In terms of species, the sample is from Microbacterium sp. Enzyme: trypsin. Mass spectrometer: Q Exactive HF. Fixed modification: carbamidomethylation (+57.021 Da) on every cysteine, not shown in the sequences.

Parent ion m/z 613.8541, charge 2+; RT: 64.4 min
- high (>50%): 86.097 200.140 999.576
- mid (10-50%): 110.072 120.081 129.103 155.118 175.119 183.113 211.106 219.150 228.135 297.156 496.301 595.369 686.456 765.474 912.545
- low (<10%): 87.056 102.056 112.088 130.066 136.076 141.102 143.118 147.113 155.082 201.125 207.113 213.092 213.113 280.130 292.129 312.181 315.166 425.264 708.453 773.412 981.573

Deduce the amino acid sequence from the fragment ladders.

Taking the precursor at m/z 613.8541 with its charge of 2+, we get a neutral mass of 1225.694 Da.

y ladder, starting at 19.018 for water plus a proton, read from the C-terminus:
y1 175.119: +156.101 = R
y2 312.181: +137.062 = H
y3 425.264: +113.083 = L/I
y4 496.301: +71.037 = A
y5 595.369: +99.068 = V
y6 708.453: +113.084 = L/I
y7 765.474: +57.021 = G
y8 912.545: +147.071 = F
y9 999.576: +87.031 = S
What remains between the final y ion and the whole peptide (MH+)? 227.12 = a gap that may be A + R, or L/I + N, or Q + V (this step gives no order)

Here is the b series, read from the N-terminus and starting from a proton (1.007):
b2 228.135: +227.128 = a gap that may be A + R, or L/I + N, or Q + V (this step gives no order)
b3 315.166: +87.031 = S

Reading, N- to C-terminus: [227.128]SFGLVALHR (unresolved stretches are given as masses). Any L could be I.

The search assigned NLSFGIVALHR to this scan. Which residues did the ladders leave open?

227.128 = NL (calculated 227.127)
The whole peptide comes to 1225.693 Da, against 1225.694 measured.

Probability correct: 99%
Ion assignments: 86.097 imm. L/I, 87.056 a1, 110.072 imm. H, 112.088 imm. R-NH3, 120.081 imm. F, 175.119 y1, 183.113 int(LS-H2O), 200.140 a2, 201.125 int(LS), 211.106 b2-NH3, 228.135 b2, 292.129 int(SFG), 297.156 b3-H2O, 312.181 y2, 315.166 b3, 425.264 y3, 496.301 y4, 595.369 y5, 708.453 y6, 765.474 y7, 912.545 y8, 981.573 y9-H2O, 999.576 y9